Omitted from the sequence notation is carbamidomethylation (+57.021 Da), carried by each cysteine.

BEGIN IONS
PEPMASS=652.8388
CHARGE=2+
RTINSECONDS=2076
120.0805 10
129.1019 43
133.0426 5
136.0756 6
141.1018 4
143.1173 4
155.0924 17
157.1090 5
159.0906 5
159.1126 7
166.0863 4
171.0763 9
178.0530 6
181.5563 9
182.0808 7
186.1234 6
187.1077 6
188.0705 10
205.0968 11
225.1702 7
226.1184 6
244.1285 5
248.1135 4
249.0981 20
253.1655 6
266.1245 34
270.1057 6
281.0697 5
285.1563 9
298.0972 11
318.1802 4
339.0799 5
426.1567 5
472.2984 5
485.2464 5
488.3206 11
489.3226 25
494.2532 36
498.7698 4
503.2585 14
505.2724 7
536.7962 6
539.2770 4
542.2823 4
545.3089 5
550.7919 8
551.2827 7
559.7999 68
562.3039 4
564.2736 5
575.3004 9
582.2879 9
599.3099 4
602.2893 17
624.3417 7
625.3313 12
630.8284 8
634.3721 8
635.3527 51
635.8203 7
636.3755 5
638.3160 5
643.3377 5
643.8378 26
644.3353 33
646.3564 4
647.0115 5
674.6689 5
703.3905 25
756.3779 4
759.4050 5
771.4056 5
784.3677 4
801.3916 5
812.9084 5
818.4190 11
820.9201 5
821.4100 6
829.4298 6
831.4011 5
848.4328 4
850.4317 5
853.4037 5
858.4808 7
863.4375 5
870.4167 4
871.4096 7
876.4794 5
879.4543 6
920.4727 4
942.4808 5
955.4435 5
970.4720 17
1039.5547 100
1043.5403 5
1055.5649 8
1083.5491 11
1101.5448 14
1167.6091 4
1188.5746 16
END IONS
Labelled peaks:
y1+ 205.0968
y2+ 318.1802
y4+ 545.3089
y5+ 646.3564
y6+ 703.3905
y7+ 818.4190
y10++ 559.7999
b2+ 187.1077
b3+ 244.1285
b6+ 602.2893
b9+ 831.4011
b10++ 494.2532
b11++ 550.7919
y7-NH3+ 801.3916
y9-H2O+ 1043.5403
y10-NH3+ 1101.5448
y10-NH3++ 551.2827
y11-NH3+ 1188.5746
b3-H2O+ 226.1184
b10-NH3+ 970.4720
b10-H2O++ 485.2464
b11-NH3+ 1083.5491
b11-NH3++ 542.2823
a2+ 159.1126
p-H2O++ 643.8378
p-NH3++ 644.3353
imm(W) 159.0906
Possible identities:
#1 VSGSRDGTARIW (prob. 99%)
PTMs: none
Theoretical neutral mass: 1303.6633 Da
Precursor mass error: -0.2 ppm
Bonds covered: 9 of 11
Neutral mass: 1303.663 Da

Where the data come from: Organism(s): Homo sapiens. Peptides were generated by digestion with chymotrypsin. MS/MS on Orbitrap Eclipse, fragmentation by HCD.